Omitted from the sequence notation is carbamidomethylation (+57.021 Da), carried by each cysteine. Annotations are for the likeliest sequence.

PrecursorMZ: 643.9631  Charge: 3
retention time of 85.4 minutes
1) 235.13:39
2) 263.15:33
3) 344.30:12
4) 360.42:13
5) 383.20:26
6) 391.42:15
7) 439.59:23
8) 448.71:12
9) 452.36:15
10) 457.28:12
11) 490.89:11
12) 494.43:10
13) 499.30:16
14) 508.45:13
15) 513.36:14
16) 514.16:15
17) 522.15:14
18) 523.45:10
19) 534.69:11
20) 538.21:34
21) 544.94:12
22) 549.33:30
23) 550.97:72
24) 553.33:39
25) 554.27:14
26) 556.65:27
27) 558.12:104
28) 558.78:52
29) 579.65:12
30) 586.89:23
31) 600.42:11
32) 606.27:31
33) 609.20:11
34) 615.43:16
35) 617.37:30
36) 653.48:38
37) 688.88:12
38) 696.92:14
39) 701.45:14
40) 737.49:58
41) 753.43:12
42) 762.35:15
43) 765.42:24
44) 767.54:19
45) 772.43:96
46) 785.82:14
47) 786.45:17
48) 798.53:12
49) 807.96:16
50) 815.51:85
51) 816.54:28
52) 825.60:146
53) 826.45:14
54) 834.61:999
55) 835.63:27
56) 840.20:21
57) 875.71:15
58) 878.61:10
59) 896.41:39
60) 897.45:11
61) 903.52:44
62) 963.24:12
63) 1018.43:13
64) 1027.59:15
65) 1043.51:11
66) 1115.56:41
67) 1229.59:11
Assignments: 538.21 = y4, 772.43 = y6, 903.52 = y7, 1115.56 = y9, 558.12 = y9²⁺, 737.49 = y12²⁺, 834.61 = y14²⁺, 263.15 = b2, 815.51 = b7, 653.48 = b11²⁺, 549.33 = y9-H2O²⁺, 825.60 = y14-H2O²⁺, 235.13 = a2, 816.54 = b7+i
Putative peptide: YVPPPFNPDMFSFDEK
Conf.: near certain
Close rivals: none
Cleavages seen: 7 of 15
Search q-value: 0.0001
Source protein: Albumin (ALB, P19121)
Organism: Gallus gallus
Order not fixed by the main ion series: Y1-V2, P5-N7, P8-D9, F13-K16

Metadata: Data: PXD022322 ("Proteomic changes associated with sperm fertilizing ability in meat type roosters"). The sample originates from Gallus gallus. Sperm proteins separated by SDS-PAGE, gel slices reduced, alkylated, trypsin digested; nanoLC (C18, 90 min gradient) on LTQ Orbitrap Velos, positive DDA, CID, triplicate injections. Sample details: material: spermatozoa. The proteins were cleaved with trypsin. Recorded on LTQ Orbitrap Velos. Expect fragment mass errors of up to 0.5 m/z.